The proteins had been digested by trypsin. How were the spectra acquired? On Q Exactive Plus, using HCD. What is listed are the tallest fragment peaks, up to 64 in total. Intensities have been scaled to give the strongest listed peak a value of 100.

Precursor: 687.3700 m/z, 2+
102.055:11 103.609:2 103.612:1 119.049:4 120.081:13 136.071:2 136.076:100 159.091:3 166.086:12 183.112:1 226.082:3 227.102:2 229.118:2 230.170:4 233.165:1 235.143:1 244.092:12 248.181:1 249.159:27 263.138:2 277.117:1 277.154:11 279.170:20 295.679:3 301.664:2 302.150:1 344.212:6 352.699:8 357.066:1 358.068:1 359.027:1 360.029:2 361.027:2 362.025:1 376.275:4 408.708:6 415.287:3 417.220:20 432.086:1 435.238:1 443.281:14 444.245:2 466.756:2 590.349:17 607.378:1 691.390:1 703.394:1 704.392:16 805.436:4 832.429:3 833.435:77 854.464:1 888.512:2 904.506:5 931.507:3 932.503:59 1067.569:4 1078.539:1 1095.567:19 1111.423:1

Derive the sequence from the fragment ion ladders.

The precursor's neutral mass is 1372.725 Da, given m/z 687.3700 and charge 2+.

b series, N-terminal end first, starting from the mass of a proton (1.007):
b1 344.212: +343.205 = N with the terminal +229.16
b2 443.281: +99.069 = V
b3 590.349: +147.068 = F
b4 704.392: +114.043 = N
b5 833.435: +129.043 = E
b6 932.503: +99.068 = V
b7 1095.567: +163.064 = Y
From the last b ion up to MH+ less water: 260.16 = a gap that fits F + L/I (order open)

Together the steps give [TMT6plex]-NVFNEVY{260.16}, with each open stretch written as its mass.

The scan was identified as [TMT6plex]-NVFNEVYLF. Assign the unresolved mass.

The gap of 260.16 is LF, calculated 260.152.
Total: 1372.723 Da calculated, 1372.725 Da from the precursor.

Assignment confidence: confident
Peak identities: 102.06 is immonium E, 120.08 is immonium F, 136.08 is immonium Y, 166.09 is y1, 226.08 is int. NE-H2O, 229.12 is int. EV, 230.17 is intact tag, 235.14 is int. VY-CO, 244.09 is int. NE, 249.16 is int. YL-CO, 263.14 is int. VY, 277.15 is int. YL, 279.17 is y2, 344.21 is b1, 415.29 is a2, 443.28 is b2, 590.35 is b3, 704.39 is b4, 805.44 is a5, 833.44 is b5, 904.51 is a6, 932.50 is b6, 1067.57 is a7, 1078.54 is b7-NH3, 1095.57 is b7